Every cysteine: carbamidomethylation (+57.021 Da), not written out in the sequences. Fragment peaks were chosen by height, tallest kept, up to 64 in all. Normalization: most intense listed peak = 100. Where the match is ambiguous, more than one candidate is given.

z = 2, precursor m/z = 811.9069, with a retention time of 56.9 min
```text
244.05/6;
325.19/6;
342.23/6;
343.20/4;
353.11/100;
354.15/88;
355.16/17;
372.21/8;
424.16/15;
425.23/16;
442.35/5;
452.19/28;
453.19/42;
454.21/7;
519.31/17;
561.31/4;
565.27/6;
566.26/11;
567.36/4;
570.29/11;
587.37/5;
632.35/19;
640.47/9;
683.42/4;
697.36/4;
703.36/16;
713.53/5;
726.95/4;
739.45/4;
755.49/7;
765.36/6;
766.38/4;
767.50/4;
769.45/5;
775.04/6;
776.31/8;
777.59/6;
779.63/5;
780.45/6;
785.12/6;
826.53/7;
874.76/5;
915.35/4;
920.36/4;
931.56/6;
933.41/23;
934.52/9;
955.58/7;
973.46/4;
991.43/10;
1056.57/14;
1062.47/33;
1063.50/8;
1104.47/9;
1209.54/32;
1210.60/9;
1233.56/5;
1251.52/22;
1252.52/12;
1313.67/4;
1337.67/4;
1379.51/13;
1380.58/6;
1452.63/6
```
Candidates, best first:
  AVDGAFEETALFQPK [very high, 99%]
Theoretical neutral mass: 1621.7988 Da; Error: +0.3 ppm; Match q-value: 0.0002; Source protein: Uncharacterized protein (TCDM_08678, V5D7N3); Protein's organism: Trypanosoma cruzi; Order taken from the database: G4-A5, E8-T9, P14-K15
Assigned peaks: y2 = 244.05 | y3 = 372.21 | y4 = 519.31 | y5 = 632.35 | y6 = 703.36 | y8 = 933.41 | y9 = 1062.47 | y10 = 1209.54 | y12 = 1337.67 | y13 = 1452.63 | y13++ = 726.95 | y14++ = 776.31 | b6 = 561.31 | b9 = 920.36 | b10 = 991.43 | b11 = 1104.47 | b12 = 1251.52 | b13 = 1379.51 | y8-H2O = 915.35 | b4-H2O = 325.19 | b10-H2O = 973.46 | b12-H2O = 1233.56 | y8 isotope = 934.52 | y9 isotope = 1063.50 | y10 isotope = 1210.60 | b12 isotope = 1252.52 | b13 isotope = 1380.58

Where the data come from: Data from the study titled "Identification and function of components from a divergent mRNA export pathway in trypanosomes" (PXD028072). The biological source of the sample is Trypanosoma cruzi Dm28c. Recorded for this sample: strain: Dm28c; genotype: wild type. Proteolysis: trypsin. Acquisition was done on LTQ Orbitrap XL ETD. The fragment scans are low resolution (about ±0.5 m/z).